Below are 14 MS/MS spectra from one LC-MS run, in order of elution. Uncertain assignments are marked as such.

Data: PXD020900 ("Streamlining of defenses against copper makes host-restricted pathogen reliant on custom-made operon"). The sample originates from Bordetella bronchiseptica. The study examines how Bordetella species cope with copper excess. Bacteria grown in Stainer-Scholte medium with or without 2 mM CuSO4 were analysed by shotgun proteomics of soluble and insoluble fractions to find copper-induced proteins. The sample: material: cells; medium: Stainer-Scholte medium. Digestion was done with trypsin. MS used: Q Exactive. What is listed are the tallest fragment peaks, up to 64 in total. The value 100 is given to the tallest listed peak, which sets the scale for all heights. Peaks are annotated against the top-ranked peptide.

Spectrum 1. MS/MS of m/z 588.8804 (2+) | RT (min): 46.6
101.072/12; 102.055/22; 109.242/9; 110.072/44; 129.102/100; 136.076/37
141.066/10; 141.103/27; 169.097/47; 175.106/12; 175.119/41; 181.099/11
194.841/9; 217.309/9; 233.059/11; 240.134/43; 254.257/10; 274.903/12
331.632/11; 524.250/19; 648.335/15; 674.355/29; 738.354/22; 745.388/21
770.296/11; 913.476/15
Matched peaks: -
Interpretation: none found

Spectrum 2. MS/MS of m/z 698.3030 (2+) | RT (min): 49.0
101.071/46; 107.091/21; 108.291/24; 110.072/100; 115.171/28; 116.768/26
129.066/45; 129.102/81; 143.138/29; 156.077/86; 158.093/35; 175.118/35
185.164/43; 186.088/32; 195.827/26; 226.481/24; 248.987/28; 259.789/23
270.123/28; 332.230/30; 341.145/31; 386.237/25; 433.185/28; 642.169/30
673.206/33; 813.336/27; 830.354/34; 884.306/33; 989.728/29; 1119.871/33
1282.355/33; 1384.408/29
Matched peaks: -
Interpretation: no confident match

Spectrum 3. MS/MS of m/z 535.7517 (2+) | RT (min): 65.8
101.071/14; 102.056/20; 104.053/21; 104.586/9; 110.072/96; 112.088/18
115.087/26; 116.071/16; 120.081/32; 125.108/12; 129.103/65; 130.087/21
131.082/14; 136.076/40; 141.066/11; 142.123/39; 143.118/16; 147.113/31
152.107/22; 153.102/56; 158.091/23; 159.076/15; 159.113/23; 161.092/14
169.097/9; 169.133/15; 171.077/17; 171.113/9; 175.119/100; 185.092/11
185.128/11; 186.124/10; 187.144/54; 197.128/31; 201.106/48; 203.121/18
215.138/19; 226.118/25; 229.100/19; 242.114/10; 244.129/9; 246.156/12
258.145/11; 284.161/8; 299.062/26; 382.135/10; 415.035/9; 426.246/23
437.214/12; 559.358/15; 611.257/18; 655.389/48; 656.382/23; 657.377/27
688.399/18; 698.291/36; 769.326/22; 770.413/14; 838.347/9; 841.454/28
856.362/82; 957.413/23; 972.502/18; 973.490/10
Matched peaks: -
Interpretation: no reliable match

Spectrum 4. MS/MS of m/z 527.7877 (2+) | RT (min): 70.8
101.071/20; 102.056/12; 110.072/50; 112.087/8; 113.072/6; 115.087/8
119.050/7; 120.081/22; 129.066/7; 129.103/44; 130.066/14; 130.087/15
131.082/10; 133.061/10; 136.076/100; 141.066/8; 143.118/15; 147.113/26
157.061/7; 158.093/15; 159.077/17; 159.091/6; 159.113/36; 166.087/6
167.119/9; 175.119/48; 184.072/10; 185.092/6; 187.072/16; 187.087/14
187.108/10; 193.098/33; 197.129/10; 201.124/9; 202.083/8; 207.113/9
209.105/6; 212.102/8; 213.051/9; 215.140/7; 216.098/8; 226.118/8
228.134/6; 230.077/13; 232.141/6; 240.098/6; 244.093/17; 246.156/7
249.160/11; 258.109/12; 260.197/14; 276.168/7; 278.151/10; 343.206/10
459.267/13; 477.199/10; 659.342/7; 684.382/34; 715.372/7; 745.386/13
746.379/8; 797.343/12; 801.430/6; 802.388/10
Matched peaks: 175.119: y1+ | 232.141: y2+ | 459.267: y5+ | 684.382: y7+ | 187.072: b2+ | 258.109: b3+ | 158.093: y1-NH3+ | 240.098: b3-H2O+ | 102.056: a1+ | 159.077: a2+ | 101.071: immonium Q | 112.087: immonium R-NH3
Interpretation: EGALPQGAVGR
Confidence: 80%

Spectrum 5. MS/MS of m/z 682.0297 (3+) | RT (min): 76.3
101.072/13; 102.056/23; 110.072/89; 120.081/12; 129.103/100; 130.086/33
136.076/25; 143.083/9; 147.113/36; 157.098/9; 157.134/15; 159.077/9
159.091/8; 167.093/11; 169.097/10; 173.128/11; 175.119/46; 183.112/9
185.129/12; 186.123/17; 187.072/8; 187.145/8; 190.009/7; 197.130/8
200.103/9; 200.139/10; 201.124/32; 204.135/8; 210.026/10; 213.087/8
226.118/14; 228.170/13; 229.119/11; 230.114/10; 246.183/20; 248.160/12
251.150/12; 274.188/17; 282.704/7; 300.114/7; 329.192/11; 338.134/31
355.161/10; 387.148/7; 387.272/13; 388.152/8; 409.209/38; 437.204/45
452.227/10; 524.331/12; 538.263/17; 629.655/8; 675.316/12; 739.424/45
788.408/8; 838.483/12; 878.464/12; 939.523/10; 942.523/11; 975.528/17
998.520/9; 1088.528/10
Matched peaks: -
Interpretation: no confident match

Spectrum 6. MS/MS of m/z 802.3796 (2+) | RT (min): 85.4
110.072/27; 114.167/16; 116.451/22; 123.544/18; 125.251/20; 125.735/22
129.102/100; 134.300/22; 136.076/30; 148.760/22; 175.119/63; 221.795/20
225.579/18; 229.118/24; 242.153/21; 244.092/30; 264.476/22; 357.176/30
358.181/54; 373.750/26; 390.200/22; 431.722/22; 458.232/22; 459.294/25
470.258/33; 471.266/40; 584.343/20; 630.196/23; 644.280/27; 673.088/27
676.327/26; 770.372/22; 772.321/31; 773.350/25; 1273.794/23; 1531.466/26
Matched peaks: -
Interpretation: not identified

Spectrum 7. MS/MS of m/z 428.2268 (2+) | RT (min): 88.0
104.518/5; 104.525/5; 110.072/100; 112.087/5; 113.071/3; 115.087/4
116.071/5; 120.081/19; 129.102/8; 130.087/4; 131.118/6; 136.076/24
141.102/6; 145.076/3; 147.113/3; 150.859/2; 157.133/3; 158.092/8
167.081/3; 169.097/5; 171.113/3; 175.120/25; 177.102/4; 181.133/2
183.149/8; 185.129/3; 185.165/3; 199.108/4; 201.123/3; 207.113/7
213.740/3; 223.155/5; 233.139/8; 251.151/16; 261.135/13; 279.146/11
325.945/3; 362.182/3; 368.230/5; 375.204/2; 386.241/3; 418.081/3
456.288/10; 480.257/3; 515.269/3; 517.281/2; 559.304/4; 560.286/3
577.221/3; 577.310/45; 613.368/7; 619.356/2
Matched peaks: -
Interpretation: no peptide assigned

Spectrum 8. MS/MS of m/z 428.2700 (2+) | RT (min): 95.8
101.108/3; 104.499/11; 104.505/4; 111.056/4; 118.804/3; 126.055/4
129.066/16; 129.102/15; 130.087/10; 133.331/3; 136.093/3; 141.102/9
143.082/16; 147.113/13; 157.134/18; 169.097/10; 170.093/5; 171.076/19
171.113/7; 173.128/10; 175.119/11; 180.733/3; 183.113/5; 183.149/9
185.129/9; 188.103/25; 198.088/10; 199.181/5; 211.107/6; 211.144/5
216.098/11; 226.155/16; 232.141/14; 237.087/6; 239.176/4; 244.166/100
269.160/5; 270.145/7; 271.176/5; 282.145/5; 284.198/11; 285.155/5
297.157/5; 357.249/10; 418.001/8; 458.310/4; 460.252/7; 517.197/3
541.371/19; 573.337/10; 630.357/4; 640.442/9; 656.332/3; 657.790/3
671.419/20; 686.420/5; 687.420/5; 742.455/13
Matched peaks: 147.113: y1+ | 244.166: y2+ | 357.249: y3+ | 541.371: y5+ | 640.442: y6+ | 216.098: b2+ | 129.102: y1-H2O+ | 130.087: y1-NH3+ | 226.155: y2-H2O+ | 198.088: b2-H2O+ | 297.157: b3-H2O+ | 188.103: a2+ | 284.198: VAL internal | 101.108: immonium K
Interpretation: NTVALLPK
Confidence: 90%

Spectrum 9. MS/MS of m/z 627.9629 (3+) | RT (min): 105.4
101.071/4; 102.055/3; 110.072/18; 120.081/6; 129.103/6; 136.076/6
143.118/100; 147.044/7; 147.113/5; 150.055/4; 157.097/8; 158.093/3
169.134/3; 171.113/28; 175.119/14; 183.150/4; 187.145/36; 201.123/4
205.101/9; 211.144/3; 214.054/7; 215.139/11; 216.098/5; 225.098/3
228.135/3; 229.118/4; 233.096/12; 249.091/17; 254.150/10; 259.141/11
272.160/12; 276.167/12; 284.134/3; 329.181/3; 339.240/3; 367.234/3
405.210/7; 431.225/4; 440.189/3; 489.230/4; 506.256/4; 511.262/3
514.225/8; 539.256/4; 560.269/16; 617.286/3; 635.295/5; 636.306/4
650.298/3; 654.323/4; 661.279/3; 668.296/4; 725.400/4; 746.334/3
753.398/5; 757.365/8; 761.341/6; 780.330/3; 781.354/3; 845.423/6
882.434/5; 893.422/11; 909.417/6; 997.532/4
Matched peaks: -
Interpretation: no confident match

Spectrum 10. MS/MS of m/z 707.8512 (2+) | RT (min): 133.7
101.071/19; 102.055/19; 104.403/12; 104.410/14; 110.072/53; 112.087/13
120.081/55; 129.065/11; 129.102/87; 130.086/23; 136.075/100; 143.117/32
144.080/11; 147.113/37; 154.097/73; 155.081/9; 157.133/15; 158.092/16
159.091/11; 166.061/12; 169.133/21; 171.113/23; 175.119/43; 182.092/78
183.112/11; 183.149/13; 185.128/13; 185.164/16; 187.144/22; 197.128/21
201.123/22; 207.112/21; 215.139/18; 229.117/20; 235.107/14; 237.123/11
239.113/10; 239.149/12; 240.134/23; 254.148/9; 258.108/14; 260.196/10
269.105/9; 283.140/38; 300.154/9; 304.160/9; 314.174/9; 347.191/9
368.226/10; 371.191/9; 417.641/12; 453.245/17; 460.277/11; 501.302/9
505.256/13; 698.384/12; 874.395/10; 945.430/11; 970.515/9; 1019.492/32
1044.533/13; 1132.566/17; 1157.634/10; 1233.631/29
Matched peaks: 175.119: y1+ | 874.395: y7+ | 945.430: y8+ | 171.113: b2+ | 300.154: b3+ | 371.191: b4+ | 158.092: y1-NH3+ | 143.117: a2+ | 101.071: immonium Q | 102.055: immonium E | 112.087: immonium R-NH3 | 159.091: immonium W
Interpretation: LGEAVAAQWGPC[Carbamidomethyl]R
Confidence: 60%

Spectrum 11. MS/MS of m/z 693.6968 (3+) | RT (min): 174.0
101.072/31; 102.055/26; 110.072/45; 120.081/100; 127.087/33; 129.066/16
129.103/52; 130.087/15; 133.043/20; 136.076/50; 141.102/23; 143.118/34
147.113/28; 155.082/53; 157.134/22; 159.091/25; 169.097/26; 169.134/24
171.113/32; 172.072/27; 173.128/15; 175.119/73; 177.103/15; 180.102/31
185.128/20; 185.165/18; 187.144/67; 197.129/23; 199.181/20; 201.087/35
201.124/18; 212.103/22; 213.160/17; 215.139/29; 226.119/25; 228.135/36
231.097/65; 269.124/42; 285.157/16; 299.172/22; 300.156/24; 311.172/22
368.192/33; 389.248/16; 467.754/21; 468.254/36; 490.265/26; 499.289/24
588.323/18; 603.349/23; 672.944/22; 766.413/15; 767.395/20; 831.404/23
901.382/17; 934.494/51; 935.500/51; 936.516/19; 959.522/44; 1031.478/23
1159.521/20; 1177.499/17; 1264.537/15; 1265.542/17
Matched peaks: 175.119: y1+ | 588.323: y5+ | 831.404: y8+ | 1031.478: y10+ | 935.500: b8+ | 468.254: b8++ | 101.072: immonium Q | 102.055: immonium E | 110.072: immonium H | 159.091: immonium W
Interpretation: RHVVSLQDIAEGDAGWLGR
Confidence: 70%

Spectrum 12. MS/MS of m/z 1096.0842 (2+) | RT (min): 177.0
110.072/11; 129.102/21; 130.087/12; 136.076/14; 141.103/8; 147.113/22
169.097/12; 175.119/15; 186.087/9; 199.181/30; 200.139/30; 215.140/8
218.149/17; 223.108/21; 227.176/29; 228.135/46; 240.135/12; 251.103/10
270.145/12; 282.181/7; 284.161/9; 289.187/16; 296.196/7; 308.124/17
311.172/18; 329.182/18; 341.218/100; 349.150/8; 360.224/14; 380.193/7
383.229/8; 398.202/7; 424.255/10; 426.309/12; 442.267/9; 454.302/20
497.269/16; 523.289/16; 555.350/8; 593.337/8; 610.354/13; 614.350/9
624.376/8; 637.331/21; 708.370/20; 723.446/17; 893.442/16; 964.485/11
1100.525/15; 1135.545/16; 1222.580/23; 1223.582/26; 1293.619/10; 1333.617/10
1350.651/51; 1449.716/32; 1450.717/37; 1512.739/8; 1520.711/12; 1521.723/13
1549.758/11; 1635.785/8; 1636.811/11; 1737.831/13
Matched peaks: -
Interpretation: not identified
Several fragments fit a peptide of similar m/z: IINITSVVGASGNAGQANYAAAK, 2+, precursor 1095.58. Ions: 147.113: y1+ | 218.149: y2+ | 227.176: b2+ | 289.187: y3+ | 341.218: b3+ | 360.224: y4+ | 454.302: b4+ | 523.289: y5+ | 555.350: b5+ | 637.331: y6+ | 708.370: y7+ | 893.442: y9+ | 964.485: y10+ | 1135.545: y12+ | 1222.580: y13+ | 1293.619: y14+ | 1449.716: y16+

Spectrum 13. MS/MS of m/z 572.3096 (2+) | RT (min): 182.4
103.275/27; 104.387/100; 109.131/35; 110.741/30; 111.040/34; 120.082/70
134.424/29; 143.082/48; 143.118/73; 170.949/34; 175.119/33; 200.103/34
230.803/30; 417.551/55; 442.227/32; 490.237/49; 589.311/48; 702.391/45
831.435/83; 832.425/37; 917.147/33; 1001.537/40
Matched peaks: -
Interpretation: unassigned

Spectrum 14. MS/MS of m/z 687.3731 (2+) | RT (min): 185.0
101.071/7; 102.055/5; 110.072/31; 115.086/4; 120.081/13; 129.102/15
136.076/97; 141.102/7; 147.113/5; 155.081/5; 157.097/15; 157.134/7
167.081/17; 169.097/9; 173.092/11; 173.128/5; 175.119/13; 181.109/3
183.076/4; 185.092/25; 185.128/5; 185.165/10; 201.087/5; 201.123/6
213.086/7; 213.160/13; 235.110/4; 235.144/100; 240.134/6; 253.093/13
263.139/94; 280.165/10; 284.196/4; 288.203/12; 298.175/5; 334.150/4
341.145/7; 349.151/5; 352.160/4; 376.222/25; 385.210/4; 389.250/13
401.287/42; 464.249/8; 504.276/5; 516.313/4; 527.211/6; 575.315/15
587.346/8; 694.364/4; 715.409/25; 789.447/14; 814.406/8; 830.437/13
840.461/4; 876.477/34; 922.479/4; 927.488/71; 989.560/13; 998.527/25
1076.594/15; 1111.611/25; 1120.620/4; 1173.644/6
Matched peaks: 288.203: y2+ | 401.287: y3+ | 516.313: y4+ | 587.346: y5+ | 715.409: y6+ | 830.437: y7+ | 927.488: y8+ | 464.249: y8++ | 998.527: y9+ | 1111.611: y10+ | 263.139: b2+ | 376.222: b3+ | 235.144: a2+ | 141.102: AP-CO internal | 157.134: LA-CO internal | 169.097: AP internal | 185.092: PD-CO internal | 185.128: LA internal | 185.165: VL-CO internal | 213.086: PD internal | 213.160: VL internal | 284.196: VLA internal | 341.145: PDQ internal | 527.211: PDQAD internal | 101.071: immonium Q | 136.076: immonium Y
Interpretation: YVLAPDQADLRL
Confidence: 99%